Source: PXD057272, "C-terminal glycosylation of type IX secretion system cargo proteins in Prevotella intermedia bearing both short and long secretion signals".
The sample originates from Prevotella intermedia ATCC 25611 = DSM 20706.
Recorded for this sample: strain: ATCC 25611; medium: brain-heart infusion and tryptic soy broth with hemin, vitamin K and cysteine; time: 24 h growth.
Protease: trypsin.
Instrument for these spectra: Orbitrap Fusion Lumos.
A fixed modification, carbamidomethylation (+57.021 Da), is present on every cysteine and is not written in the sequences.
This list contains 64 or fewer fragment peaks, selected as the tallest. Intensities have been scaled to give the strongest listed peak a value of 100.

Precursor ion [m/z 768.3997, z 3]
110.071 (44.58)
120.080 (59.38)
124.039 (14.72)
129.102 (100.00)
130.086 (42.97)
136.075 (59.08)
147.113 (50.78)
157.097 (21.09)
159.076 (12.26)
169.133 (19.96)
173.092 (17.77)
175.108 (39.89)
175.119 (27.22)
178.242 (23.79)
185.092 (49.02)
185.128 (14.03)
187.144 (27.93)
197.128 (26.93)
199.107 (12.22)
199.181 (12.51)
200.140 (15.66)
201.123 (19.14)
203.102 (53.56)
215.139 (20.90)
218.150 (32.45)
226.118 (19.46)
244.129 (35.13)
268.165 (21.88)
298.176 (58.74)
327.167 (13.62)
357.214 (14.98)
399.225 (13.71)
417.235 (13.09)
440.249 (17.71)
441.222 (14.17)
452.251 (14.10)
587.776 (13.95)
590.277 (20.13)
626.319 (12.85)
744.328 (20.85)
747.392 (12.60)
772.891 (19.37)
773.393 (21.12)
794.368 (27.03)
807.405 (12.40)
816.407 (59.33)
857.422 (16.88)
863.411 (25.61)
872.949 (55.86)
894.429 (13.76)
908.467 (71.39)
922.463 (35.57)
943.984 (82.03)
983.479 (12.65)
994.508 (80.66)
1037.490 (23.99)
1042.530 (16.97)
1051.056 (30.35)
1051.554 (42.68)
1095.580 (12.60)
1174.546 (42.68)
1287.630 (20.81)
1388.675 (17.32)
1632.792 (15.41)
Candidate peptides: {"TTLTAAISK(fo)TLHDKGFGGEEAK": "85%"}
Precursor error: -1.4 ppm
Source protein: Elongation factor Tu (tuf, A0A2G9IHV0)
Location: 26-47
Species: Prevotella intermedia
Order not shown by the fragments: G15-F16, G17-E20
Fragment matches:
110.071 (44.58) "immonium H"
120.080 (59.38) "immonium F"
124.039 (14.72) "n/a"
129.102 (100.00) "y1-H2O"
130.086 (42.97) "y1-NH3"
136.075 (59.08) "n/a"
147.113 (50.78) "y1"
157.097 (21.09) "n/a"
159.076 (12.26) "n/a"
169.133 (19.96) "n/a"
173.092 (17.77) "int TA"
175.108 (39.89) "a2"
175.119 (27.22) "n/a"
178.242 (23.79) "n/a"
185.092 (49.02) "b2-H2O"
185.128 (14.03) "int AI"
187.144 (27.93) "int TL-CO"
197.128 (26.93) "int TL-H2O"
199.107 (12.22) "n/a"
199.181 (12.51) "n/a"
200.140 (15.66) "y2-H2O"
201.123 (19.14) "y2-NH3"
203.102 (53.56) "b2"
215.139 (20.90) "int TL"
218.150 (32.45) "y2"
226.118 (19.46) "int SK(fo)-H2O"
244.129 (35.13) "int SK(fo)"
268.165 (21.88) "n/a"
298.176 (58.74) "b3-H2O"
327.167 (13.62) "n/a"
357.214 (14.98) "int ISK(fo)"
399.225 (13.71) "b4-H2O"
417.235 (13.09) "b4"
440.249 (17.71) "n/a"
441.222 (14.17) "n/a"
452.251 (14.10) "n/a"
587.776 (13.95) "y11^2"
590.277 (20.13) "y6"
626.319 (12.85) "n/a"
744.328 (20.85) "n/a"
747.392 (12.60) "n/a"
772.891 (19.37) "y14^2"
773.393 (21.12) "y14^2+i"
794.368 (27.03) "y8"
807.405 (12.40) "y15-H2O^2"
816.407 (59.33) "y15^2"
857.422 (16.88) "n/a"
863.411 (25.61) "n/a"
872.949 (55.86) "y16^2"
894.429 (13.76) "n/a"
908.467 (71.39) "y17^2"
922.463 (35.57) "y9"
943.984 (82.03) "y18^2"
983.479 (12.65) "n/a"
994.508 (80.66) "y19^2"
1037.490 (23.99) "y10"
1042.530 (16.97) "y20-NH3^2"
1051.056 (30.35) "y20^2"
1051.554 (42.68) "y20^2+i"
1095.580 (12.60) "n/a"
1174.546 (42.68) "y11"
1287.630 (20.81) "y12"
1388.675 (17.32) "y13"
1632.792 (15.41) "n/a"